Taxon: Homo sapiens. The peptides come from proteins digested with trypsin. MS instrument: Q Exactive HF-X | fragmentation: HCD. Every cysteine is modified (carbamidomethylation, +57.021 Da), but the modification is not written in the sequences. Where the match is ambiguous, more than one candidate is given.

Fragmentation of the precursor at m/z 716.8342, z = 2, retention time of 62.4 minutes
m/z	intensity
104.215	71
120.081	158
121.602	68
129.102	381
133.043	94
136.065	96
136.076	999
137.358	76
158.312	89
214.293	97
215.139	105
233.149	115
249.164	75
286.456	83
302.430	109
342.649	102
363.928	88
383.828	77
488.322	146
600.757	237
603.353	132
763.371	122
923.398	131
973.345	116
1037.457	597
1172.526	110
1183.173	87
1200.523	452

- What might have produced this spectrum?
  KVFLDCCNYIT
Confidence: firm, 99%

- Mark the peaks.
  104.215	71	?
120.081	158	Imm-F
121.602	68	?
129.102	381	?
133.043	94	Imm-C(cam)
136.065	96	?
136.076	999	Imm-Y
137.358	76	?
158.312	89	?
214.293	97	?
215.139	105	y2-H2O
233.149	115	y2
249.164	75	?
286.456	83	?
302.430	109	?
342.649	102	?
363.928	88	?
383.828	77	?
488.322	146	b4
600.757	237	b9++
603.353	132	b5
763.371	122	b6
923.398	131	b7
973.345	116	?
1037.457	597	b8
1172.526	110	a9
1183.173	87	?
1200.523	452	b9